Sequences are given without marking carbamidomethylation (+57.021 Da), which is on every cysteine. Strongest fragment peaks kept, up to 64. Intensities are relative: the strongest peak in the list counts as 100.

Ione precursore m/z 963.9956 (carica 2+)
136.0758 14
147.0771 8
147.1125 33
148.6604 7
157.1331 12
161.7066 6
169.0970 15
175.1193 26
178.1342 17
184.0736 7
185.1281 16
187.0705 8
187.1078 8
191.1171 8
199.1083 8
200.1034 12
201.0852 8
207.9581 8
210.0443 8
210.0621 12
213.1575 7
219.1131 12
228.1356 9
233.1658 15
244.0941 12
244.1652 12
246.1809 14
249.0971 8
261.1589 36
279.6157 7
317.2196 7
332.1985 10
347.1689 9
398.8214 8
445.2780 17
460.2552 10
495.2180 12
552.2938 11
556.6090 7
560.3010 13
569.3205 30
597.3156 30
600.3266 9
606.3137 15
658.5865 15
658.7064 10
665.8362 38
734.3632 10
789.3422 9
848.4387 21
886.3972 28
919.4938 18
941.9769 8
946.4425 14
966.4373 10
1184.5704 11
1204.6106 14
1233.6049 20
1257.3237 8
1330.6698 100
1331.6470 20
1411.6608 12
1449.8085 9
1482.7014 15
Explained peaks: 147.1125: y1 +K | 246.1809: y2 +V | 317.2196: y3 +A | 445.2780: y4 +Q | 560.3010: y5 +D | 1233.6049: y11 | 1330.6698: y12 +P | 665.8362: y12(2+) | 734.3632: y13(2+) +H | 261.1589: b2 +LF | 332.1985: b3 +A | 460.2552: b4 +Q | 597.3156: b5 +H | 1204.6106: b11 | 1482.7014: b13 +YD | 233.1658: a2 | 569.3205: a5 | 191.1171: internal FA-28 | 200.1034: internal AQ | 219.1131: internal FA | 244.0941: internal DQ | 347.1689: internal FAQ | 136.0758: imm(Y)
Ranked matches:
- LFAQHPPEVNAYDQAVK (0.99)
Mods: none; Chemical formula: C88H131N23O26; Monoisotopic mass: 1925.9636 Da; Precursor mass error: +6.8 ppm; Share of listed intensity explained: 50%; Backbone bonds with an ion: 11 of 16; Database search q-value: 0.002; Taxon: Caenorhabditis elegans; Observed mass: 1925.977 Da

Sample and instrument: Species in the dataset: Caenorhabditis elegans and Homo sapiens. The sample was digested using trypsin. Setup: Q Exactive HF, HCD.